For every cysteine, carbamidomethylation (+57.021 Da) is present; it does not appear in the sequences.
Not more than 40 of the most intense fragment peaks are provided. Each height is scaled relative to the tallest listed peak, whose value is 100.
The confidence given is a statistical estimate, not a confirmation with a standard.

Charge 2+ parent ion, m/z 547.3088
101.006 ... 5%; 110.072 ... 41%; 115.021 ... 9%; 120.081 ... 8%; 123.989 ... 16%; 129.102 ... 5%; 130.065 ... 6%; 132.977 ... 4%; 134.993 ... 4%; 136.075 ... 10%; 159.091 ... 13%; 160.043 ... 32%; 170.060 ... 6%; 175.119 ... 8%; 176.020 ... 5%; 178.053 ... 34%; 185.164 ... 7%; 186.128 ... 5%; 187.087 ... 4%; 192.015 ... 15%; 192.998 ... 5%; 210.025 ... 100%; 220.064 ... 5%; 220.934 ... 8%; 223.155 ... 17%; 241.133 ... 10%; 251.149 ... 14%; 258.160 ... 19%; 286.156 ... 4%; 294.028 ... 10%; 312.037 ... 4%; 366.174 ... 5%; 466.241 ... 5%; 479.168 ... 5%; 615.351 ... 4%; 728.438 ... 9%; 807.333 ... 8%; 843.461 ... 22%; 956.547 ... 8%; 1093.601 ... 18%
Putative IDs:
1) HLDLGGGLGVR 99%
Modified residues: none | Molecular formula: C47H80N16O14 | Share of listed intensity explained: 28% | Bonds covered: 5 of 10 | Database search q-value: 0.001 | Order taken from the database: G5-V10
Annotated peaks:
175.12	y1
615.35	y7
728.44	y8
843.46	y9
956.55	y10
251.15	b2
366.17	b3
223.16	a2
1093.60	prec
110.07	imm. H

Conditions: Peptides were produced with trypsin as the protease. For these measurements the instrument was Orbitrap Fusion. Fragments with a clear isotope pattern were recalculated as singly charged ions.